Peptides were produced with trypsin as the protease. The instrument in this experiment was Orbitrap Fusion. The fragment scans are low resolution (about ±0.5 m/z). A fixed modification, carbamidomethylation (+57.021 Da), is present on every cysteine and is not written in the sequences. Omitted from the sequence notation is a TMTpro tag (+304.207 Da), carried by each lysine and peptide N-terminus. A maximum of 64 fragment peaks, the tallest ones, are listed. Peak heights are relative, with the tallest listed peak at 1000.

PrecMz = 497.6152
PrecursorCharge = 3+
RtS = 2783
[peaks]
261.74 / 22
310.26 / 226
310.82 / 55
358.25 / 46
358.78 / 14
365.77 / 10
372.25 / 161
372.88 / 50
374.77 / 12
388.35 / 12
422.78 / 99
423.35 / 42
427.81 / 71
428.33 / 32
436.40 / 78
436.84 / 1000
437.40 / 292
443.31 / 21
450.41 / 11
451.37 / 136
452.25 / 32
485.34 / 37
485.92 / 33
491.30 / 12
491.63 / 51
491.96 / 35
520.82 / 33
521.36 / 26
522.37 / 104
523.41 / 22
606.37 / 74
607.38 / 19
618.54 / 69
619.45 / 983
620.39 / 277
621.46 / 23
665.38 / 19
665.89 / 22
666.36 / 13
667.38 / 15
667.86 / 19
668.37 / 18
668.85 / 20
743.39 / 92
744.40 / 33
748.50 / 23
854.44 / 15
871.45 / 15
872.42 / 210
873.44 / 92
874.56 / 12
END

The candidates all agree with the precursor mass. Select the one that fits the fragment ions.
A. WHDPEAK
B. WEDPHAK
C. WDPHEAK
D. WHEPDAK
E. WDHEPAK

WDHEPAK, candidate E. Ion matches (b and y): 10 for A, 9 for B, 8 for C, 8 for D and 16 for E.

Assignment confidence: secure, 99%
Peak assignments: 451.37 (y1); 522.37 (y2); 261.74 (y2++); 619.45 (y3); 310.26 (y3++); 748.50 (y4); 443.31 (y5++); 606.37 (b2); 743.39 (b3); 372.25 (b3++); 872.42 (b4); 436.84 (b4++); 485.34 (b5++); 520.82 (b6++); 452.25 (y1 isotope); 523.41 (y2 isotope); 607.38 (b2 isotope); 620.39 (y3 isotope); 744.40 (b3 isotope); 873.44 (b4 isotope)